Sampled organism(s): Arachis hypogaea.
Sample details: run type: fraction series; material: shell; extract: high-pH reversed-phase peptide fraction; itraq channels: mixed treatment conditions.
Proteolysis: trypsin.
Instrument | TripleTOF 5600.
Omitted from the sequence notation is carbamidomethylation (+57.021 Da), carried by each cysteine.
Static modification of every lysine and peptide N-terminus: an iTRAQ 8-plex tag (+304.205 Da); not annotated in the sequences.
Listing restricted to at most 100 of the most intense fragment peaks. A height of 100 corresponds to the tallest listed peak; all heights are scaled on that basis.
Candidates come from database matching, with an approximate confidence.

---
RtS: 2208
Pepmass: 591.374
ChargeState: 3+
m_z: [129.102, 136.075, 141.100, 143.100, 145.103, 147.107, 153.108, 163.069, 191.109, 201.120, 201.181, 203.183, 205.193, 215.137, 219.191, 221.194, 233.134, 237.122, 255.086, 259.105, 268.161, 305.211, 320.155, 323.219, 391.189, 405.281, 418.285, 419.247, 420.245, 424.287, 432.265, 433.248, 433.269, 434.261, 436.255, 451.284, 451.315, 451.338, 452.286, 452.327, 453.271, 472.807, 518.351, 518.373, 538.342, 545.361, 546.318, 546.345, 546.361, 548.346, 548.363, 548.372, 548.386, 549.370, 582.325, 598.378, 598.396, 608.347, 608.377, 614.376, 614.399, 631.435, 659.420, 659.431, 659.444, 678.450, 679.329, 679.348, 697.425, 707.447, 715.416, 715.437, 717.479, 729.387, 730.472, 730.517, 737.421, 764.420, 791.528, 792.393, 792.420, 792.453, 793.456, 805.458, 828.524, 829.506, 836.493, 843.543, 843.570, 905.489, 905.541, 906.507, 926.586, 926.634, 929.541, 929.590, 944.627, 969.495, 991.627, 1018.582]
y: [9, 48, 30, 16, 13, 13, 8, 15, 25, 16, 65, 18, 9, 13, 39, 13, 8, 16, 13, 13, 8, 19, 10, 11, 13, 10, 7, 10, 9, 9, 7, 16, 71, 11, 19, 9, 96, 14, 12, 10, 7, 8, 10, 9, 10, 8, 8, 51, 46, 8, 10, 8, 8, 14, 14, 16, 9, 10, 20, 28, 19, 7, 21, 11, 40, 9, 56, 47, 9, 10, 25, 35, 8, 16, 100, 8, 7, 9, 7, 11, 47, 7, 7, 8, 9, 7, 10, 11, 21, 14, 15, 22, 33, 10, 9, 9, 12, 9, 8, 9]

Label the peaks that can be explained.
  136.075 Imm-Y
  405.281 a1
  433.269 b1
  451.315 y1
  518.351 a2
  546.361 b2
  548.346 y7-H2O 2+
  614.376 y2
  631.435 a3
  659.444 b3
  697.425 y3-H2O
  715.437 y3
  730.472 b4
  828.524 y4
  843.570 b5
  926.586 b6-H2O
  944.627 b6

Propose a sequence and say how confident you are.
  QILALTLTYK: 0.99

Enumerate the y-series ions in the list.
y1, y2, y3 and y4.

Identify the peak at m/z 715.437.
It is y3 at m/z 715.437: the last 3 residues (TYK), charge 1+.

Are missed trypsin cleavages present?
None.